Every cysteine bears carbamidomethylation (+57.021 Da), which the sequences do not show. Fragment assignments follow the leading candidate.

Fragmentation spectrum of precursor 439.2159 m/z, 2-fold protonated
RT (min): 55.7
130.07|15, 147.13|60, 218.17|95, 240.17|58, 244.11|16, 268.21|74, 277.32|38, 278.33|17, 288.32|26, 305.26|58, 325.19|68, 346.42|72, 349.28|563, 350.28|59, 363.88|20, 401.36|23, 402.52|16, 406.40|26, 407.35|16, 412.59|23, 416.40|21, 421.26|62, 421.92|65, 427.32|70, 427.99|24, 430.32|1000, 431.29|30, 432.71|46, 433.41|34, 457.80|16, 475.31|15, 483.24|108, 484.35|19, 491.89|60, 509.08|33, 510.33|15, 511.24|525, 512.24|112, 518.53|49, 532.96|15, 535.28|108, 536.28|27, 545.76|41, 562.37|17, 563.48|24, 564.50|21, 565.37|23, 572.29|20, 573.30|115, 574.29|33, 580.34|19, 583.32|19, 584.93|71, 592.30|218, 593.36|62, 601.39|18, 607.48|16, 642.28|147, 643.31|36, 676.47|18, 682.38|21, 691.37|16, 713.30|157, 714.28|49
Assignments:
y1 +K: 147.13
y2 +A: 218.17
y3 +M: 349.28
y4 +W: 535.28
y5 +G: 592.30
b4-H2O: 325.19
b5-H2O: 511.24
b6-H2O: 642.28
b7-H2O: 713.30
precursor-H2O++: 430.32
y3 isotope: 350.28
b5-H2O isotope: 512.24
y4 isotope: 536.28
y5 isotope: 593.36
b6-H2O isotope: 643.31
b7-H2O isotope: 714.28
Putative IDs: {"EGVGWMAK": 0.99}
Formula: C39H60N10O11S; Calculated monoisotopic mass: 876.4164 Da; Precursor error: +1.0 ppm; Share of listed intensity explained: 66%; Bond coverage: 5 of 7; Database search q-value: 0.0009; Observed mass: 876.417 Da

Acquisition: Sample: Magallana gigas. Conditions of this sample: material: gill mitochondria; extract: phosphoprotein-enriched mitochondrial proteins. The peptides result from digestion with trypsin. Fragmented using CID. Expect fragment mass errors of up to 0.5 m/z.